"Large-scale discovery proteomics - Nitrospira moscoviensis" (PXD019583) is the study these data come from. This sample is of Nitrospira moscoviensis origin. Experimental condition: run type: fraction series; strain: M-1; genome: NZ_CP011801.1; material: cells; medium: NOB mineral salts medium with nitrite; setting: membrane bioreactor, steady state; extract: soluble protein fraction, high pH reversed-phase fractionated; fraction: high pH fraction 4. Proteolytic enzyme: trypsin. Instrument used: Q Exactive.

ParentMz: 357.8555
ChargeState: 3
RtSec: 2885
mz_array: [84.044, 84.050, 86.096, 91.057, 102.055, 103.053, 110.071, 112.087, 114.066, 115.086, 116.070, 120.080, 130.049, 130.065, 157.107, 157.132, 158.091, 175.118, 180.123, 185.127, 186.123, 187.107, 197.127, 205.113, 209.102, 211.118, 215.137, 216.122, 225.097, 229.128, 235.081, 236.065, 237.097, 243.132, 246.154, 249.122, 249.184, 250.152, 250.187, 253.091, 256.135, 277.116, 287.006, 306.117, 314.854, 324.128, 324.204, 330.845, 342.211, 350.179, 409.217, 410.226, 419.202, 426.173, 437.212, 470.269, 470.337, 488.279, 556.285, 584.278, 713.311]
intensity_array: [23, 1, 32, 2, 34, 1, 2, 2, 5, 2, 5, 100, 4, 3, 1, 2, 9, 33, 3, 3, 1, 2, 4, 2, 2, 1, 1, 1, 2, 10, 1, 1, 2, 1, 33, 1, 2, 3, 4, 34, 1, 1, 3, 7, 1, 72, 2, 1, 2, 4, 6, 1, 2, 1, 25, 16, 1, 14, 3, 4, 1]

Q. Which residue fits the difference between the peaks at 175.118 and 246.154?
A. Between the peaks lies a gap of 71.036, matching alanine (A), for which the residue mass is 71.037.

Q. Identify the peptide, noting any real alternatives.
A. DHALFELAR
Conf.: very strong, 99%
Close rivals: nothing close

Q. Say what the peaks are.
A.
imm E-H2O 84.04
imm L/I 86.10
imm E 102.06
imm H 110.07
imm R-NH3 112.09
imm F 120.08
y1-H2O 157.11
AL-CO internal 157.13
y1-NH3 158.09
y1 175.12
y3^2 180.12
AL internal 185.13
HA internal 209.10
EL-CO internal 215.14
a2 225.10
y2-NH3 229.13
b2-H2O 235.08
EL internal 243.13
y2 246.15
FE-CO internal 249.12
b2 253.09
FE internal 277.12
b3-H2O 306.12
b3 324.13
y3-NH3 342.21
a4 409.22
b4-H2O 419.20
b4 437.21
y4-H2O 470.27
y4 488.28
a5 556.29
b5 584.28

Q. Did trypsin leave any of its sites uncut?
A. The peptide contains none.

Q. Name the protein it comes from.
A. Uncharacterized protein (NITMOv2_3779, A0A0K2GGT6), residues 186 to 194.

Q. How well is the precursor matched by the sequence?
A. Theory gives m/z 357.8576; the error is then -5.8 ppm.